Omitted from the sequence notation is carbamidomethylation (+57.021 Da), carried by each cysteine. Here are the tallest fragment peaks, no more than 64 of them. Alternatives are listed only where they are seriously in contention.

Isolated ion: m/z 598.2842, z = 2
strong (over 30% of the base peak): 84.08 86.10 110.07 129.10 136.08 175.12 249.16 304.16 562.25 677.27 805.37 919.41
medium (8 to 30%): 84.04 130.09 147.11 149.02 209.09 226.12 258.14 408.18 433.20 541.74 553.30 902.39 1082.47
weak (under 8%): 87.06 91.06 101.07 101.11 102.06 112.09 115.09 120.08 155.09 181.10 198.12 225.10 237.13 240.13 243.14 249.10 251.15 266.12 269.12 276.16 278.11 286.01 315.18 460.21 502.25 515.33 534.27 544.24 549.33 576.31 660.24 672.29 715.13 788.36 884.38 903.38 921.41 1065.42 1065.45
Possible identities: {"LYNKDEEER": "99%"}
PTMs: none
Calculated mass: 1194.5517 Da
Mass error: +1.8 ppm
Intensity explained: 67%
Source protein: Eukaryotic translation initiation factor 3 subunit B (A0A3Q0KGE3)
Organism: Schistosoma mansoni
Order not shown by the fragments: none
Peaks accounted for:
84.04: Imm-E-H2O
84.08: Imm-K-NH3
86.10: Imm-L/I
87.06: Imm-N
101.11: Imm-K
102.06: Imm-E
112.09: Imm-R-NH3
136.08: Imm-Y
175.12: y1
243.14: internal NK
249.16: a2
278.11: internal YN
304.16: y2
433.20: y3
460.21: y7++
541.74: y8++
544.24: y4-H2O
562.25: y4
660.24: y5-NH3
677.27: y5
805.37: y6
902.39: y7-NH3
919.41: y7
1065.45: y8-NH3
1082.47: y8

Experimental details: Origin (species): Schistosoma mansoni. The sample: material: male head; time: adult, 45 days after mouse infection; sex: male. Enzyme used for proteolysis: trypsin.